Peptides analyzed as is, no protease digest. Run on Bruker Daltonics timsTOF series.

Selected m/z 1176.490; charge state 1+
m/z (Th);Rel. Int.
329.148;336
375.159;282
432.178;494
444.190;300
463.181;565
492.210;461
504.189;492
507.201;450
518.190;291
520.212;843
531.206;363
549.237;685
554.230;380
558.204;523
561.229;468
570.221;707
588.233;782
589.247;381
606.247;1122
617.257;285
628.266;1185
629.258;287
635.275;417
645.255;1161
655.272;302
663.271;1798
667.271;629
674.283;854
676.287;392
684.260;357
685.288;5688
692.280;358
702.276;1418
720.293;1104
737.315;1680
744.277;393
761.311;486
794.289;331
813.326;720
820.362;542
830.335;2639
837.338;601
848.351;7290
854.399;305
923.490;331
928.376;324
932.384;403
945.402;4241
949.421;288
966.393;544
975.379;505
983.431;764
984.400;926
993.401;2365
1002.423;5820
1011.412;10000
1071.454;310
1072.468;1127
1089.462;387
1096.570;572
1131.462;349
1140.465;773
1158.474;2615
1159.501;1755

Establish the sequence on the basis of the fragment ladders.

At charge 1+, a precursor m/z of 1176.490 gives a neutral mass of 1175.483 Da.

Starting from water plus a proton (19.018), the y series reads from the C-terminus:
y(n) 628.266: +609.248 = a gap (residues unknown)
y(n) 685.288: +57.022 = G
y(n) 945.402: +260.114 = a gap that may be L/I + M(+15.99), or P + Y (this step gives no order)
y(n) 1002.423: +57.021 = G
y(n) 1089.462: +87.039 = S
Final y -> MH+: 87.03 = S

From a start of one proton (1.007), the b ions read from the N-terminal end:
b(n) 329.148: +328.141 = a gap (residues unknown)
b(n) 492.210: +163.062 = Y
b(n) 549.237: +57.027 = G
b(n) 606.247: +57.010 = G
b(n) 663.271: +57.024 = G
b(n) 720.293: +57.022 = G
b(n) 848.351: +128.058 = Q
b(n) 1011.412: +163.061 = Y
Between the last b ion and the whole peptide (MH+ - H2O): 147.07 = F

b 329.148 plus y 945.402 differs from the neutral mass plus two protons by 97.05 = P

It matches SSGPYGGGGQYF, which is 1175.488 Da by calculation.

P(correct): 99%
Fragment matches: {"329.148": "b4", "375.159": "int GPYG", "492.210": "b5", "531.206": "b6-H2O", "549.237": "b6", "588.233": "b7-H2O", "606.247": "b7", "628.266": "y6", "635.275": "a8", "645.255": "b8-H2O", "663.271": "b8", "685.288": "y7", "702.276": "b9-H2O", "720.293": "b9", "820.362": "a10", "830.335": "b10-H2O", "848.351": "b10", "928.376": "y9-NH3", "945.402": "y9", "983.431": "a11", "993.401": "b11-H2O", "1002.423": "y10", "1011.412": "b11", "1071.454": "y11-H2O", "1089.462": "y11", "1158.474": "prec-H2O", "1159.501": "prec-NH3"}